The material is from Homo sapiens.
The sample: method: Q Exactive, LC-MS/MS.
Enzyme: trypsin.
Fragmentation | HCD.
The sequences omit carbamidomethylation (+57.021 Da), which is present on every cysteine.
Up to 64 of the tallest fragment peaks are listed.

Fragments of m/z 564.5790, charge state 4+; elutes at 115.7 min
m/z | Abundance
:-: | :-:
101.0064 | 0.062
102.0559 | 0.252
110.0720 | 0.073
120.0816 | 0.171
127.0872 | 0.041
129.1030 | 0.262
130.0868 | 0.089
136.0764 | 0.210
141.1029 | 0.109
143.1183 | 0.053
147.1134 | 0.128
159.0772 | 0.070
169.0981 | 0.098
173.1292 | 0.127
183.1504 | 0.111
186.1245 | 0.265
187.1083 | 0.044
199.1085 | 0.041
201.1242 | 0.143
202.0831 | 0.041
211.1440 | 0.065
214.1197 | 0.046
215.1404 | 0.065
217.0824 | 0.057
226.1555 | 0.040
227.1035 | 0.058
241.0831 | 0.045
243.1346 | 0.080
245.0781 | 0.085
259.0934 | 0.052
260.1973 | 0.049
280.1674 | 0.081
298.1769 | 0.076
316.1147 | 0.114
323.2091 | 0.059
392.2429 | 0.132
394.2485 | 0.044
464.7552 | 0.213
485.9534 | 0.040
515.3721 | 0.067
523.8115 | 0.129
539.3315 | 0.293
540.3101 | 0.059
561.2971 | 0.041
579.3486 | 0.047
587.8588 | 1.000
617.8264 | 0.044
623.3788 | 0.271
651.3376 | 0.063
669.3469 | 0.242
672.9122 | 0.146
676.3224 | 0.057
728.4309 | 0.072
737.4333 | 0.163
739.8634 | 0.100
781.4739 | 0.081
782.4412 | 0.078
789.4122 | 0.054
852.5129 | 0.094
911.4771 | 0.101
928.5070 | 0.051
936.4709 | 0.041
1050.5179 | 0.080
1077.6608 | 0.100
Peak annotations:
y1 +K: 147.1134
y2 +I: 260.1973
y4 +VR: 515.3721
y6 +HE: 781.4739
y7 +A: 852.5129
y9 +PK: 1077.6608
y9++: 539.3315
y10++ +P: 587.8588
y10+++: 392.2429
y11++ +A: 623.3788
y12++ +V: 672.9122
y13++ +E: 737.4333
b2 +PL: 211.1440
b3 +S: 298.1769
b5 +IE: 540.3101
b6 +E: 669.3469
b7 +I: 782.4412
b8 +E: 911.4771
y1-H2O: 129.1030
y1-NH3: 130.0868
y10-NH3++: 579.3486
y13-H2O++: 728.4309
b3-H2O: 280.1674
b6-H2O: 651.3376
a2: 183.1504
internal AP-CO: 141.1029
internal AP: 169.0981
internal LS-CO: 173.1292
internal LS: 201.1242
internal IE-CO: 215.1404
internal PK: 226.1555
internal EE-H2O: 241.0831
internal IE: 243.1346
internal EE: 259.0934
internal PPK: 323.2091
internal APPK: 394.2485
imm. E: 102.0559
imm. H: 110.0720
Assignment: PLSIEEIEVAPPKAHEVRIK (99%)
Mods: none; Precursor error: +8.1 ppm; Share of listed intensity explained: 70%; Backbone bonds with an ion: 14 of 19; From protein: Alcohol dehydrogenase class-3 (ADH5, P11766); Protein's organism: Homo sapiens; Precursor neutral mass: 2254.287 Da; Residues whose order the peaks leave open: P1-L2, I4-E5, P12-K13, H15-E16, V17-R18